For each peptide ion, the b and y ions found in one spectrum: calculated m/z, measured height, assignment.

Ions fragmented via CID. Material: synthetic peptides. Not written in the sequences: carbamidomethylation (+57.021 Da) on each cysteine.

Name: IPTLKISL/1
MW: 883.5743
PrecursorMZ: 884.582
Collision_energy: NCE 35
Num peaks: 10
312.192 69 b3
332.218 5 y3
425.276 110 b4
460.313 69 y4
553.371 457 b5
573.397 70 y5
666.455 999 b6
674.445 24 y6
753.487 536 b7
771.497 131 y7

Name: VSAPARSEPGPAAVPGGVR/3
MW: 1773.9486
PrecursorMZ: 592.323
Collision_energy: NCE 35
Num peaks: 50
175.119 1 y1
187.108 12 b2
243.145 57 y5(2+)
258.145 12 b3
274.187 1 y2
292.679 13 y6(2+)
328.198 1 y7(2+)
331.209 5 y3
335.188 1 b7(2+)
355.198 3 b4
363.716 1 y8(2+)
388.230 23 y4
399.709 9 b8(2+)
412.243 310 y9(2+)
426.235 6 b5
440.754 14 y10(2+)
448.235 9 b9(2+)
476.746 37 b10(2+)
485.283 986 y5
489.280 514 y11(2+)
525.272 58 b11(2+)
560.791 151 b12(2+)
582.336 47 b6
584.352 153 y6
596.309 111 b13(2+)
597.317 8 y13(2+)
645.844 999 b14(2+)
655.389 179 y7
669.368 13 b7
675.368 13 y14(2+)
694.370 9 b15(2+)
710.886 31 y15(2+)
722.881 15 b16(2+)
726.426 46 y8
751.392 4 b17(2+)
759.413 993 y16(2+)
794.931 422 y17(2+)
798.410 273 b8
800.926 8 b18(2+)
823.478 49 y9
838.447 185 y18(2+)
880.500 22 y10
895.463 4 b9
952.485 143 b10
977.553 18 y11
1049.537 1 b11
1120.575 2 b12
1191.612 13 b13
1193.627 1 y13
1290.680 24 b14

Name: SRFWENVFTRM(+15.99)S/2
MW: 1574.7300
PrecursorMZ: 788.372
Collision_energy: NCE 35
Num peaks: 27
244.140 2 b2
253.085 1 y2
391.209 1 b3
409.186 1 y3
460.225 1 b7(2+)
500.232 1 y8(2+)
510.234 2 y4
533.759 1 b8(2+)
577.288 3 b4
584.283 2 b9(2+)
593.271 4 y9(2+)
657.302 7 y5
662.333 34 b10(2+)
666.806 2 y10(2+)
706.331 27 b5
735.851 10 b11(2+)
744.856 12 y11(2+)
756.371 999 y6
820.374 4 b6
870.414 16 y7
919.442 10 b7
999.456 3 y8
1066.510 10 b8
1167.558 4 b9
1185.536 4 y9
1323.659 1 b10
1332.604 5 y10

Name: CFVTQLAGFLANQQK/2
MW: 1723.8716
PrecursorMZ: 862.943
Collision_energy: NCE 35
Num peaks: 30
275.171 23 y2
308.106 42 b2
403.230 56 y3
407.175 174 b3
453.246 10 y8(2+)
488.764 2 y9(2+)
508.222 44 b4
517.273 413 y4
545.306 7 y10(2+)
588.310 407 y5
609.336 12 y11(2+)
636.281 101 b5
701.394 470 y6
709.394 25 y13(2+)
749.365 246 b6
820.402 441 b7
848.462 236 y7
877.424 77 b8
905.484 999 y8
976.521 655 y9
1024.492 381 b9
1089.605 317 y10
1137.576 311 b10
1208.613 367 b11
1217.664 138 y11
1318.711 265 y12
1322.656 104 b12
1417.780 84 y13
1450.715 72 b13
1578.773 81 b14

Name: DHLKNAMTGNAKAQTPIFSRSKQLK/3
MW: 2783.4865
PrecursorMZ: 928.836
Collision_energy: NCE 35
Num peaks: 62
260.197 1 y2
302.195 8 y5(2+)
340.180 1 b6(2+)
366.177 175 b3
380.245 2 y6(2+)
388.255 10 y3
405.700 6 b7(2+)
423.761 5 y7(2+)
456.224 5 b8(2+)
494.272 44 b4
497.296 7 y8(2+)
516.350 10 y4
541.756 4 b10(2+)
577.275 7 b11(2+)
602.364 61 y10(2+)
603.382 8 y5
608.315 20 b5
641.322 21 b12(2+)
652.888 36 y11(2+)
676.841 32 b13(2+)
679.352 62 b6
716.917 24 y12(2+)
740.870 30 b14(2+)
752.436 76 y13(2+)
759.484 24 y6
791.394 107 b15(2+)
810.393 76 b7
816.483 60 y14(2+)
846.516 78 y7
896.462 236 b17(2+)
909.023 33 y16(2+)
911.440 256 b8
937.534 55 y17(2+)
968.462 11 b9
988.058 205 y18(2+)
993.584 60 y8
1053.578 309 y19(2+)
1082.505 101 b10
1089.097 305 y20(2+)
1091.563 23 b20(2+)
1106.668 24 y9
1135.079 36 b21(2+)
1146.118 999 y21(2+)
1153.542 37 b11
1199.126 109 b22(2+)
1203.721 352 y10
1210.166 721 y22(2+)
1263.156 17 b23(2+)
1266.708 291 y23(2+)
1281.637 33 b12
1304.769 82 y11
1319.698 31 b24(2+)
1352.674 7 b13
1432.827 46 y12
1480.733 7 b14
1503.864 56 y13
1581.780 7 b15
1631.959 7 y14
1702.996 1 y15
1791.917 1 b17
1874.061 1 y17
1938.985 1 b18